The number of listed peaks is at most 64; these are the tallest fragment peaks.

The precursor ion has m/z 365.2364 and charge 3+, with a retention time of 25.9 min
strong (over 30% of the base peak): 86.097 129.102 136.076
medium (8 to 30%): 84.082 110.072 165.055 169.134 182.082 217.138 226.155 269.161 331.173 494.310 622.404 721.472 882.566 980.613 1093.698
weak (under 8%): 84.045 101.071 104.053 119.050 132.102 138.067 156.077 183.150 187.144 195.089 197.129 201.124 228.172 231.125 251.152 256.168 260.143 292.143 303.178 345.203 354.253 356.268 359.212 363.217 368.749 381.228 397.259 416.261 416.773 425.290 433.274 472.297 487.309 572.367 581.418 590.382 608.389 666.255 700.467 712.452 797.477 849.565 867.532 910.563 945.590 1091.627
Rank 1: LMKVKPKHL - 99%
PTMs: none
Molecular formula: C51H92N14O10S
Calculated mass: 1092.6842 Da
Error: +2.9 ppm
Matched intensity: 54%
Cleavages seen: 8 of 8
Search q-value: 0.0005
Protein match: Cyclin-G2 (CCNG2, Q16589)
Matched peaks: 84.082 -> K-17 immonium, 86.097 -> L/I immonium, 104.053 -> M immonium, 110.072 -> H immonium, 132.102 -> y1, 217.138 -> a2, 226.155 -> internal KP, 228.172 -> internal KV, 251.152 -> y2-18, 260.143 -> internal MK, 269.161 -> y2, 354.253 -> internal KPK, 356.268 -> internal KVK, 359.212 -> internal MKV, 363.217 -> internal PKH, 397.259 -> y3, 416.773 -> y7-17^2, 425.290 -> y7^2, 472.297 -> b4, 487.309 -> internal MKVK, 494.310 -> y4, 622.404 -> y5, 721.472 -> y6, 849.565 -> y7, 980.613 -> y8, 1093.698 -> prec

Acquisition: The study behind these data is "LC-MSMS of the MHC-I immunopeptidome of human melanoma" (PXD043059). Sample organism: Homo sapiens. Take into account that no protease digestion was applied to these peptides. Acquired on orbitrap.